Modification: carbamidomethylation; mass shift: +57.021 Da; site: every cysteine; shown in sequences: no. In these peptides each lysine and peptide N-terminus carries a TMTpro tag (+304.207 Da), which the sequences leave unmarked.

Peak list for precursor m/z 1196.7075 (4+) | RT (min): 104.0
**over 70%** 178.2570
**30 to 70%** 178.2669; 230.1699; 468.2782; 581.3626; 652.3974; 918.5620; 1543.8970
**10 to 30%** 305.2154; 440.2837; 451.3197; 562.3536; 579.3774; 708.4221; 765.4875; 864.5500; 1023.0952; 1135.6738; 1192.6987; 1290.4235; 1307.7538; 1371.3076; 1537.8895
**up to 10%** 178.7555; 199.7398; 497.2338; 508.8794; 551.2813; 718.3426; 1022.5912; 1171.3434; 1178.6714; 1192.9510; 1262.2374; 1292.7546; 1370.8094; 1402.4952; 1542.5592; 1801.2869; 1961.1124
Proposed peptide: YIAIVSTTVETKEPEKEIRPALELLEPIEQK
Match confidence: 0.90
Mods: only the fixed ones; Theoretical neutral mass: 4782.7781 Da; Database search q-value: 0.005; Source protein: Rab GDP dissociation inhibitor beta (Gdi2, Q61598); Taxon: Mus musculus
Peak identities:
451.3197 → y1 +K
579.3774 → y2 +Q
708.4221 → y3 +E
918.5620 → y5 +PI
1370.8094 → y18 2+
468.2782 → b1 +Y
581.3626 → b2 +I
652.3974 → b3 +A
765.4875 → b4 +I
864.5500 → b5 +V
1022.5912 → b13 2+
1402.4952 → b29 3+
562.3536 → y2-NH3
1135.6738 → b8-H2O
440.2837 → a1
305.2154 → cleaved tag
1023.0952 → b13 2+ M+1
1371.3076 → y18 2+ M+1

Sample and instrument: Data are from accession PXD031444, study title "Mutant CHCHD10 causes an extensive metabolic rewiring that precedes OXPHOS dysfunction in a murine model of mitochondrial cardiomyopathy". The sample was obtained from Mus musculus. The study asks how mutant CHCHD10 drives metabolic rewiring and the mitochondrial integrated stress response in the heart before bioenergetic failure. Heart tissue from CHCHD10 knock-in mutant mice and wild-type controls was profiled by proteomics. Sample details: material: heart. Digestion was done with trypsin. The fragmentation method was HCD, and the measurements were made on Orbitrap Fusion Lumos.